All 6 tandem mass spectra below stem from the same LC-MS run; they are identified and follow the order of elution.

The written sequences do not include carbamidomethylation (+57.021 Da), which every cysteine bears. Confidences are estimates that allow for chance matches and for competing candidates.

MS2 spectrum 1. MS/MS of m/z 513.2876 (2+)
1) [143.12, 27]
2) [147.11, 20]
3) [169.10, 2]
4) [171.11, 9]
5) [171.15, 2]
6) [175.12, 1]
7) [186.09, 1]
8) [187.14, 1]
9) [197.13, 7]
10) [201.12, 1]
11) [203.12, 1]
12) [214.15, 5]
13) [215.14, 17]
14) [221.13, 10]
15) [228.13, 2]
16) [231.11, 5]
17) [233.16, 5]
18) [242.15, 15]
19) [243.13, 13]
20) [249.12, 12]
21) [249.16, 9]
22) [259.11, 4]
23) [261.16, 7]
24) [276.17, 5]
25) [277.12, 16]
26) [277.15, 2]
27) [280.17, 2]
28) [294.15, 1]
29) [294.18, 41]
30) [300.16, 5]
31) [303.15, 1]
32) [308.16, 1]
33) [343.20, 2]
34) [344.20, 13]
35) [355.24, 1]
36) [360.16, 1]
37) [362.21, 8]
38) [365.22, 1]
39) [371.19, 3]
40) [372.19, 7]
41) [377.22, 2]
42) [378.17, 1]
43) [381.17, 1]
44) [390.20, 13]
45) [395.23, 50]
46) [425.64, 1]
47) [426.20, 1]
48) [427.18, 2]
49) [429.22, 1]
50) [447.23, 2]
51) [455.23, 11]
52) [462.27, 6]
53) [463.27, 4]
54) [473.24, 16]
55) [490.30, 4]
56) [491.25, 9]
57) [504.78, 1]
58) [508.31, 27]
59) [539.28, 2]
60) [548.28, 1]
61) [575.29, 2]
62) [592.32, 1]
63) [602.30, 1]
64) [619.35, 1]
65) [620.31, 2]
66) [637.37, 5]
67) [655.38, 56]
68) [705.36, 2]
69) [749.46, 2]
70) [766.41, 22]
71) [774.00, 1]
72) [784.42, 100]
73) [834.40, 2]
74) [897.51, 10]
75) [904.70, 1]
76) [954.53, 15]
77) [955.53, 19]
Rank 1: AGIEFLTFK
Confidence: 99%
Other possibilities: nothing close
Molecular formula: C50H76N10O13; Monoisotopic mass: 1024.5593 Da; Share of listed intensity explained: 86%
Labelled peaks: 143.12 (int(GI-CO)), 147.11 (y1), 171.11 (int(GI)), 187.14 (int(LT-CO)), 197.13 (int(LT-H2O)), 214.15 (a3), 215.14 (int(LT)), 221.13 (int(TF-CO)), 231.11 (int(TF-H2O)), 233.16 (int(FL-CO)), 242.15 (b3), 243.13 (int(IE)), 249.12 (int(TF)), 259.11 (int(EF-H2O)), 261.16 (int(FL)), 276.17 (y2-H2O), 277.12 (int(EF)), 294.18 (y2), 300.16 (int(GIE)), 343.20 (a4), 344.20 (int(FLT-H2O)), 362.21 (int(FLT)), 371.19 (b4), 372.19 (int(IEF-H2O)), 377.22 (y3-H2O), 390.20 (int(IEF)), 395.23 (y3), 490.30 (y4-H2O), 491.25 (int(EFLT)), 504.78 (precursor-NH3²⁺), 508.31 (y4), 637.37 (y5-H2O), 655.38 (y5), 766.41 (y6-H2O), 784.42 (y6), 897.51 (y7), 954.53 (y8), 955.53 (y8 isotope)

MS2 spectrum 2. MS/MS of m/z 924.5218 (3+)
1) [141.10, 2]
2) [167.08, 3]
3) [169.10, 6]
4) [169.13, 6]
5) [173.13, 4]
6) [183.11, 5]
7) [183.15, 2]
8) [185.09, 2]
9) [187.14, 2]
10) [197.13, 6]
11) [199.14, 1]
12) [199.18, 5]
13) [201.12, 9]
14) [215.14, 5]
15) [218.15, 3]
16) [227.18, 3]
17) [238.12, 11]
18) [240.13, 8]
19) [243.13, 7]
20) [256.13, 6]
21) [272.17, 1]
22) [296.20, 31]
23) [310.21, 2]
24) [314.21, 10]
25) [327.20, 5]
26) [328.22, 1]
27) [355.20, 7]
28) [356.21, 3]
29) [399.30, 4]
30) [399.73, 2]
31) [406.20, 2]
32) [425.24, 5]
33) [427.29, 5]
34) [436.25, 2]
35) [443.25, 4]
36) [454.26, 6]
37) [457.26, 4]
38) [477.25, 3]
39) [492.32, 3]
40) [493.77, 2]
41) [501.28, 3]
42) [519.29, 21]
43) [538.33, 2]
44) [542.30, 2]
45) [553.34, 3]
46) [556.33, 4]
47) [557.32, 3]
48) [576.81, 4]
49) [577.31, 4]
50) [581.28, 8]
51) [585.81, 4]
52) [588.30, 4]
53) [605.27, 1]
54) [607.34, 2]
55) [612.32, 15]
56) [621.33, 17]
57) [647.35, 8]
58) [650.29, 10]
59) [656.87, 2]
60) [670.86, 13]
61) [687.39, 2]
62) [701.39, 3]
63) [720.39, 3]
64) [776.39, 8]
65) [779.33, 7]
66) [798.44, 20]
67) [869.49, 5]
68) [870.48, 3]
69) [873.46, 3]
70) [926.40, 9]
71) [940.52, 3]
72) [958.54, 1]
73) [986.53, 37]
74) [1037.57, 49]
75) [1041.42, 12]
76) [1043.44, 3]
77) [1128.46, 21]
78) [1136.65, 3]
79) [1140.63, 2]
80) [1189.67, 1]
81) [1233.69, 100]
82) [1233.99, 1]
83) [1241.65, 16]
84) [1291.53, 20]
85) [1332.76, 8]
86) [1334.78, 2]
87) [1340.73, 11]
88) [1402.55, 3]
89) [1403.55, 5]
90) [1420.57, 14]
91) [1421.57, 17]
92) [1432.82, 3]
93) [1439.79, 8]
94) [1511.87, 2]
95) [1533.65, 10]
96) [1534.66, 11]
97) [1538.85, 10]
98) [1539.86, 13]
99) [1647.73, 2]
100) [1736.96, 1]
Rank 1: VEAPHIEPIPSAVVVPVPAAPTVSAAPR
Confidence: 99%
Other possibilities: nothing close
Molecular formula: C127H207N33O36; Monoisotopic mass: 2770.5382 Da; Share of listed intensity explained: 67%
Labelled peaks: 141.10 (int(AP-CO)), 167.08 (int(PS-H2O)), 169.10 (int(AP)), 169.13 (int(VP-CO)), 185.09 (int(PS)), 197.13 (int(VP)), 199.14 (int(VV)), 201.12 (a2), 215.14 (int(IE-CO)), 238.12 (int(PSA-H2O)), 240.13 (int(PAA)), 243.13 (int(IE)), 256.13 (int(PSA)), 272.17 (y2), 296.20 (int(VVP)), 355.20 (int(PSAV)), 399.73 (y8²⁺), 436.25 (int(PVPAA)), 454.26 (int(PSAVV)), 477.25 (int(PHIE)), 493.77 (b9²⁺), 501.28 (y5), 519.29 (y11²⁺), 542.30 (b10²⁺), 553.34 (int(PSAVVV)), 576.81 (b11-H2O²⁺), 577.31 (b11-H2O²⁺ isotope), 585.81 (b11²⁺), 612.32 (b12-H2O²⁺), 621.33 (b12²⁺), 647.35 (b6), 670.86 (b13²⁺), 701.39 (y7), 720.39 (b14²⁺), 776.39 (b7), 798.44 (y8), 869.49 (y9), 873.46 (b8), 940.52 (y10), 958.54 (a9), 986.53 (b9), 1037.57 (y11), 1136.65 (y12), 1233.69 (y13), 1241.65 (b12), 1332.76 (y14), 1340.73 (b13), 1439.79 (b14), 1538.85 (b15), 1539.86 (b15 isotope)

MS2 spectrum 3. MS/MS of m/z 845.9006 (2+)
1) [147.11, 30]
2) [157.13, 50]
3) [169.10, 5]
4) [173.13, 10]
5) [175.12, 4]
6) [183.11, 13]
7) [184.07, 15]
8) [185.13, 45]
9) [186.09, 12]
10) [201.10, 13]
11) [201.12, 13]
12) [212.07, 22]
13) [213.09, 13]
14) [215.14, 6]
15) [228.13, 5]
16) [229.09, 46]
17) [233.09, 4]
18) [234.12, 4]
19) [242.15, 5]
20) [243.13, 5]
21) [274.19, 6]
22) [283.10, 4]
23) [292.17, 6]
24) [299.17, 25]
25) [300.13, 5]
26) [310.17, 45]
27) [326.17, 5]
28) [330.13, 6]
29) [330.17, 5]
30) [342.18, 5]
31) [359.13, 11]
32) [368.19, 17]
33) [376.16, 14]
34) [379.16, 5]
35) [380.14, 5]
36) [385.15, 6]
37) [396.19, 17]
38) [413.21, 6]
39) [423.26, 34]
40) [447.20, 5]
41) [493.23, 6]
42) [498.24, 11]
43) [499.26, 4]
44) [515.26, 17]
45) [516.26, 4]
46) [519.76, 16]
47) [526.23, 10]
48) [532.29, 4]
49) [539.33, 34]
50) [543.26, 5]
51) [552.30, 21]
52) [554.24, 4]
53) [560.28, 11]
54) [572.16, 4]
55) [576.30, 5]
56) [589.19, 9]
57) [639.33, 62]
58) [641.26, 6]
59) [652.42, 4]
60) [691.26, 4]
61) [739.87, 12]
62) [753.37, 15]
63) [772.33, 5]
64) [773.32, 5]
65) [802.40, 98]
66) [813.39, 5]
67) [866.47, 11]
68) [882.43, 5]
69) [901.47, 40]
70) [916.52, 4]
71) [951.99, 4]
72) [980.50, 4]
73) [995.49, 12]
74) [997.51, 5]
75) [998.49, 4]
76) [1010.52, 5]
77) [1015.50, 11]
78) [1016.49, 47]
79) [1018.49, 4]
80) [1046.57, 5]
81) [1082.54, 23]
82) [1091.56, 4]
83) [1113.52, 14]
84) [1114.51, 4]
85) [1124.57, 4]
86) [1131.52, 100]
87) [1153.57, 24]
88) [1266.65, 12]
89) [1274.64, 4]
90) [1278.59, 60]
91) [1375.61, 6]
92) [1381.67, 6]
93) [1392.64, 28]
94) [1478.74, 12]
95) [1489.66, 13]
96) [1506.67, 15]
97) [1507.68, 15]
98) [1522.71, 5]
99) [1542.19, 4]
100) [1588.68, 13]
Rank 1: LANNFDDVYSELYK
Confidence: 99%
Other possibilities: nothing close
Molecular formula: C77H111N17O26; Monoisotopic mass: 1689.7886 Da; Share of listed intensity explained: 63%
Labelled peaks: 147.11 (y1), 157.13 (a2), 185.13 (b2), 186.09 (int(AN)), 201.10 (int(NN-CO)), 215.14 (int(EL-CO)), 229.09 (int(NN)), 243.13 (int(EL)), 292.17 (y2-H2O), 299.17 (b3), 300.13 (int(ANN)), 310.17 (y2), 330.13 (int(DDV)), 330.17 (int(SEL)), 376.16 (int(NNF)), 380.14 (int(YSE)), 396.19 (b4-NH3), 413.21 (b4), 423.26 (y3), 447.20 (int(ANNF)), 493.23 (int(YSEL)), 532.29 (a5), 543.26 (b5-NH3), 552.30 (y4), 560.28 (b5), 639.33 (y5), 802.40 (y6), 901.47 (y7), 998.49 (y8-H2O), 1016.49 (y8), 1131.52 (y9), 1278.59 (y10), 1375.61 (y11-NH3), 1392.64 (y11), 1489.66 (y12-NH3), 1506.67 (y12), 1507.68 (y12 isotope)

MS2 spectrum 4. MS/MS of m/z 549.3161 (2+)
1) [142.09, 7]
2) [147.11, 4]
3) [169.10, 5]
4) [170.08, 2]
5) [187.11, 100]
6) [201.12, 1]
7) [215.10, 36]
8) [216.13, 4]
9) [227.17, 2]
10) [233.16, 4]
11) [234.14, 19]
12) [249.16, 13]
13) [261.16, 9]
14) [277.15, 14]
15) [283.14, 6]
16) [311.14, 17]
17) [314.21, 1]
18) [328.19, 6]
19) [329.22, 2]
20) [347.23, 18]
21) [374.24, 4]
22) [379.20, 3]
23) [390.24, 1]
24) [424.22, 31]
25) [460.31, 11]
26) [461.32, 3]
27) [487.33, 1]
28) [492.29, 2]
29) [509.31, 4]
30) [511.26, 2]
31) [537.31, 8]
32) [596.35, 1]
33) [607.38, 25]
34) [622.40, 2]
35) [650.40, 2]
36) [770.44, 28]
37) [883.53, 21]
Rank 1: DVLYFLLSK
Confidence: 99%
Other possibilities: nothing close
Molecular formula: C54H84N10O14; Monoisotopic mass: 1096.6168 Da; Share of listed intensity explained: 92%
Labelled peaks: 147.11 (y1), 187.11 (a2), 201.12 (int(LS)), 215.10 (b2), 216.13 (y2-H2O), 227.17 (int(LL)), 233.16 (int(FL-CO)), 234.14 (y2), 249.16 (int(LY-CO)), 261.16 (int(FL)), 277.15 (int(LY)), 283.14 (int(YF-CO)), 311.14 (int(YF)), 314.21 (int(LLS)), 328.19 (b3), 329.22 (y3-H2O), 347.23 (y3), 374.24 (int(FLL)), 424.22 (int(LYF)), 460.31 (y4), 537.31 (int(LYFL)), 607.38 (y5), 770.44 (y6), 883.53 (y7)

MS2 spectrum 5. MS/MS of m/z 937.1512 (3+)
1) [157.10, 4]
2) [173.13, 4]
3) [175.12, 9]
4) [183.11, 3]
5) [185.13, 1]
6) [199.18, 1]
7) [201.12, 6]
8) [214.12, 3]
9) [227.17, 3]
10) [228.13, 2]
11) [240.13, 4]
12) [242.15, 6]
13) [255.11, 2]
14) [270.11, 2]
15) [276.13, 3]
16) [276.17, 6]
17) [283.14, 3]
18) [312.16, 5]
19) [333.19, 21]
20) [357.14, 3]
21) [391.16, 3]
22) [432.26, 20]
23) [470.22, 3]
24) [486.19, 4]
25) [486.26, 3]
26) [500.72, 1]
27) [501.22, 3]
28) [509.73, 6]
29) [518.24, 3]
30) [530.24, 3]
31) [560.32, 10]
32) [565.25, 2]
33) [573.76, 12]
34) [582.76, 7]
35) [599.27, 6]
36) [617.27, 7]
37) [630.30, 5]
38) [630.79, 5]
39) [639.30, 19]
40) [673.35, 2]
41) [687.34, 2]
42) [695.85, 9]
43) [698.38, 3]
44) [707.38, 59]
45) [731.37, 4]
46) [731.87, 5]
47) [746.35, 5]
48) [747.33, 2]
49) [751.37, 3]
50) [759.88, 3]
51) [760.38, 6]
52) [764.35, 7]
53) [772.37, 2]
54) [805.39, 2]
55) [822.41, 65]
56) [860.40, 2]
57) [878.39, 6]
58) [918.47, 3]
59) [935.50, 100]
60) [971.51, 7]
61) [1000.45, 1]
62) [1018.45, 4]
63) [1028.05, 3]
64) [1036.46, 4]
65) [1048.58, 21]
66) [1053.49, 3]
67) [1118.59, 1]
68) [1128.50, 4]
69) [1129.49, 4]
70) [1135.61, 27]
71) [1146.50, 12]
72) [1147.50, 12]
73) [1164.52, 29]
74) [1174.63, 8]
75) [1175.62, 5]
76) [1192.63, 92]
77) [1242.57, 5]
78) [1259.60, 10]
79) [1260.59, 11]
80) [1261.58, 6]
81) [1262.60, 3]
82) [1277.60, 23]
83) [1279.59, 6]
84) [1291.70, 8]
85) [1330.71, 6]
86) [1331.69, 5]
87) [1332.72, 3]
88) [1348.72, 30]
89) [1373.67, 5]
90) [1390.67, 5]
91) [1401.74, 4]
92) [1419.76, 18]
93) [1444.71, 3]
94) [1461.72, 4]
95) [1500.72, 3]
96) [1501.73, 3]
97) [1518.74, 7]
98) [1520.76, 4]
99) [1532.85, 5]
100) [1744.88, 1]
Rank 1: ISEGTEFNGTQLLAGVGSILDFQVGTR
Confidence: 99%
Other possibilities: nothing close
Molecular formula: C123H197N33O42; Monoisotopic mass: 2808.4294 Da; Share of listed intensity explained: 80%
Labelled peaks: 157.10 (int(GV)), 173.13 (a2), 175.12 (y1), 183.11 (b2-H2O), 185.13 (int(LA)), 199.18 (int(LL-CO)), 201.12 (b2), 214.12 (int(GVG)), 227.17 (int(LL)), 228.13 (int(QV)), 242.15 (int(QL)), 276.13 (int(FQ)), 276.17 (y2), 312.16 (b3-H2O), 333.19 (y3), 391.16 (int(EFN)), 432.26 (y4), 470.22 (b5-H2O), 560.32 (y5), 599.27 (b6-H2O), 617.27 (b6), 707.38 (y6), 764.35 (b7), 822.41 (y7), 878.39 (b8), 918.47 (y8-NH3), 935.50 (y8), 1018.45 (b10-H2O), 1036.46 (b10), 1048.58 (y9), 1118.59 (y10-NH3), 1135.61 (y10), 1146.50 (b11-H2O), 1147.50 (b11-NH3), 1164.52 (b11), 1174.63 (y11-H2O), 1175.62 (y11-NH3), 1192.63 (y11), 1259.60 (b12-H2O), 1260.59 (b12-H2O isotope), 1277.60 (b12), 1291.70 (y12), 1330.71 (y13-H2O), 1331.69 (y13-NH3), 1348.72 (y13), 1373.67 (b13-NH3), 1390.67 (b13), 1401.74 (y14-H2O), 1419.76 (y14), 1444.71 (b14-NH3), 1461.72 (b14), 1500.72 (b15-H2O), 1501.73 (b15-NH3), 1518.74 (b15), 1532.85 (y15)

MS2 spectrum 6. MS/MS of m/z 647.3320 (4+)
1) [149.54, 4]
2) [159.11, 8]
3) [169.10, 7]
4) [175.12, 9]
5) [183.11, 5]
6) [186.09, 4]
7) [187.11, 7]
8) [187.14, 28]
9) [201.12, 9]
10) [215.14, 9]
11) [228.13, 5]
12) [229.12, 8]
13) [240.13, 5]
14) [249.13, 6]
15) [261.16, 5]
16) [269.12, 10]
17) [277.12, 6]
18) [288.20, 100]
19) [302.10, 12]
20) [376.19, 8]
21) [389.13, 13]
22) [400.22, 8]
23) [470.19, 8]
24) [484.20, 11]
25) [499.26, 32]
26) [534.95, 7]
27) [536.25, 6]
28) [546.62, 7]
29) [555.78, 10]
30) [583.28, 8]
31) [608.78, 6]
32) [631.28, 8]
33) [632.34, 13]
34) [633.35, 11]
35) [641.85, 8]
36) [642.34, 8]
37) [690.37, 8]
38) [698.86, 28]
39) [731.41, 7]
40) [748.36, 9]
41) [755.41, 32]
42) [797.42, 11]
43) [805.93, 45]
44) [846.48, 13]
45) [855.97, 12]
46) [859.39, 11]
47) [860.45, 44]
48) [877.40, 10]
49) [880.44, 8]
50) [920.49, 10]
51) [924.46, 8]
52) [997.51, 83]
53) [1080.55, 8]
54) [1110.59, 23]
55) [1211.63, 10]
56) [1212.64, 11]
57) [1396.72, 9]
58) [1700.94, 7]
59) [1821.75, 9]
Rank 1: VSADDLFEVTLNATIHEVTQDLR
Confidence: 99%
Other possibilities: nothing close
Molecular formula: C112H180N30O40; Monoisotopic mass: 2585.2973 Da; Share of listed intensity explained: 79%
Labelled peaks: 159.11 (a2), 169.10 (b2-H2O), 175.12 (y1), 183.11 (int(VT-H2O)), 186.09 (int(NA)), 187.11 (b2), 187.14 (int(TL-CO)), 201.12 (int(VT)), 215.14 (int(TL)), 228.13 (int(LN)), 229.12 (int(DL)), 240.13 (b3-H2O), 249.13 (int(FE-CO)), 261.16 (int(LF)), 277.12 (int(FE)), 288.20 (y2), 302.10 (int(ADD)), 389.13 (int(SADD)), 400.22 (int(TLNA)), 470.19 (b5-H2O), 499.26 (y8²⁺), 583.28 (b6-H2O), 632.34 (y5), 641.85 (y11²⁺), 698.86 (y12²⁺), 731.41 (y6), 748.36 (b7), 755.41 (y13²⁺), 797.42 (y14-NH3²⁺), 805.93 (y14²⁺), 859.39 (b8-H2O), 860.45 (y7), 877.40 (b8), 997.51 (y8), 1110.59 (y9), 1211.63 (y10), 1212.64 (y10 isotope), 1396.72 (y12)

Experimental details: Protein cleavage by trypsin. Fragmentation mode: HCD.